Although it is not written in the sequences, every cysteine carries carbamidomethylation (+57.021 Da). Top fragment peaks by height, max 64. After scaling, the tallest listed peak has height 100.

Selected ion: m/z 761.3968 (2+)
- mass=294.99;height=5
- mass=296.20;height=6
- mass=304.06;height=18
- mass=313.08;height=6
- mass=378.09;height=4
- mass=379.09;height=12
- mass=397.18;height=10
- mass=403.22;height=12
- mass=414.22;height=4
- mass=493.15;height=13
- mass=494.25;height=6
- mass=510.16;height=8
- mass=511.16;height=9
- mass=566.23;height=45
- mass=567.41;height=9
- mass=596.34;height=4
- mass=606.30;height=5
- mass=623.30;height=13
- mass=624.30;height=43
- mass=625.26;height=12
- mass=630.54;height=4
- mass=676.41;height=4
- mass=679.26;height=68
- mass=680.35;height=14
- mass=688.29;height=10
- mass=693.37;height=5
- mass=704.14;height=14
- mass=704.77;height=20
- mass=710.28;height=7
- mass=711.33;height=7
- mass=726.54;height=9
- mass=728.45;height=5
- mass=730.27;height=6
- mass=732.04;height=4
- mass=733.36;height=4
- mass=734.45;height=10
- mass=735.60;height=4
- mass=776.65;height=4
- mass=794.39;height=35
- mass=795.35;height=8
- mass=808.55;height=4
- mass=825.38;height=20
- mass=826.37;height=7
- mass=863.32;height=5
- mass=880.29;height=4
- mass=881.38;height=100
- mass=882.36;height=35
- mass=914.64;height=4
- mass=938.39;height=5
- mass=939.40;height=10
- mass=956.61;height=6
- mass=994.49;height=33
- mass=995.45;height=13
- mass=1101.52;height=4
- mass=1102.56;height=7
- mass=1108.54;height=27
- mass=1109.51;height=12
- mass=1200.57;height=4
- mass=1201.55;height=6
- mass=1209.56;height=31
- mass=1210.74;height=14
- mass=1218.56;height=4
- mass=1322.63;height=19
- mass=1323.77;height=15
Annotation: [(304.06, "y2 +RE"), (403.22, "y3 +V"), (566.23, "y4 +Y"), (679.26, "y5 +L"), (794.39, "y6 +D"), (881.38, "y7 +S"), (994.49, "y8 +L"), (1108.54, "y9 +N"), (1209.56, "y10 +T"), (1322.63, "y11 +L"), (313.08, "b3 +QAL"), (414.22, "b4 +T"), (728.45, "b7 +NLS"), (956.61, "b9 +DL"), (1218.56, "b11 +YV"), (863.32, "y7-H2O"), (294.99, "b3-H2O"), (296.20, "b3-NH3"), (397.18, "b4-NH3"), (510.16, "b5-H2O"), (511.16, "b5-NH3"), (623.30, "b6-H2O"), (624.30, "b6-NH3"), (710.28, "b7-H2O"), (711.33, "b7-NH3"), (825.38, "b8-H2O"), (938.39, "b9-H2O"), (939.40, "b9-NH3"), (1101.52, "b10-H2O"), (1102.56, "b10-NH3"), (1200.57, "b11-H2O"), (1201.55, "b11-NH3"), (688.29, "y12-H2O²⁺ or b12²⁺"), (567.41, "y4 M+1"), (625.26, "b6-NH3 M+1"), (680.35, "y5 M+1"), (795.35, "y6 M+1"), (882.36, "y7 M+1"), (995.45, "y8 M+1"), (1109.51, "y9 M+1"), (1210.74, "y10 M+1"), (1323.77, "y11 M+1")]
Call: QALTNLSDLYVRE
Confidence: 99%
Close rivals: none in contention
Modifications: none; Elemental formula: C66H108N18O23; Calculated monoisotopic mass: 1520.7835 Da; Error: -2.9 ppm; Species: Schizosaccharomyces pombe; Observed mass: 1520.779 Da

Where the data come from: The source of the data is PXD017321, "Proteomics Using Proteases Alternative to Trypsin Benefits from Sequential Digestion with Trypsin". The sample was sourced from Schizosaccharomyces pombe OY26. Sample conditions: strain: oy26; material: whole cell lysate; extract: in-gel digest with GluC. The digestion used Glu-C. MS instrument: LTQ Orbitrap Elite | fragmentation: CID. Fragment m/z values are accurate only to about 0.5.